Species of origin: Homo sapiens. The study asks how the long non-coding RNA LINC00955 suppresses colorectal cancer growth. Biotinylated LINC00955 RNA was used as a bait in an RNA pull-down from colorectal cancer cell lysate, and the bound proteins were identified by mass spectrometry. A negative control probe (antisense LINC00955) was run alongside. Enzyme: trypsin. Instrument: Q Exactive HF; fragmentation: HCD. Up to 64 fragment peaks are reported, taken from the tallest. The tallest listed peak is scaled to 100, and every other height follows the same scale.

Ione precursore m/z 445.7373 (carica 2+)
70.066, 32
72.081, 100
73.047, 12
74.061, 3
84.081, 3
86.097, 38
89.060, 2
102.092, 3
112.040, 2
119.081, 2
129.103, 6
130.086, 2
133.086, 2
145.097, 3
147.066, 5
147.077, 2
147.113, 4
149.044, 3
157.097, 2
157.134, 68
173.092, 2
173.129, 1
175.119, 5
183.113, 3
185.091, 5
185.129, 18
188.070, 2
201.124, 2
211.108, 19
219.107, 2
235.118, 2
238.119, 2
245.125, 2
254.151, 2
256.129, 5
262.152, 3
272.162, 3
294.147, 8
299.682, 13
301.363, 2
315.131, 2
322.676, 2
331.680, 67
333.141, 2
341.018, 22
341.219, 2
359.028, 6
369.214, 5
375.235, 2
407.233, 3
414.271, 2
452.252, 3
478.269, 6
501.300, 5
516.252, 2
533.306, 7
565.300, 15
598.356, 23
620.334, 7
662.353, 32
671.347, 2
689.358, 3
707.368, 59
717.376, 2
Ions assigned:
147.113 y1 +K
294.147 y2 +M(+15.99)
407.233 y3 +L
478.269 y4 +A
565.300 y5 +S
662.353 y6 +P
331.680 y6++
129.103 y1-H2O
130.086 y1-NH3
414.271 y4-CH4SO
501.300 y5-CH4SO
598.356 y6-CH4SO
299.682 y6-CH4SO++
322.676 y6-H2O++
211.108 b2-H2O
201.124 a2
157.097 internal PS-CO
157.134 internal AL-CO
185.091 internal PS
185.129 internal AL
238.119 internal PSA-H2O
254.151 internal SAL-H2O
256.129 internal PSA
272.162 internal SAL
369.214 internal PSAL
516.252 internal PSALM(+15.99)
70.066 imm(P)
72.081 imm(V)
84.081 imm(K-NH3)
86.097 imm(L/I)
Proposed peptides:
  (+42.01)-SVPSALM(+15.99)K (confident, 99%)
PTMs: acetylation on the N-terminus and oxidation on M7
Molecular formula: C38H67N9O13S
Calculated monoisotopic mass: 889.4579 Da
Error: +2.4 ppm
Matched intensity: 73%
From protein: Microfibrillar-associated protein 1 (MFAP1, P55081)
Species: Homo sapiens
Observed mass: 889.460 Da
Residues whose order the peaks leave open: S1-V2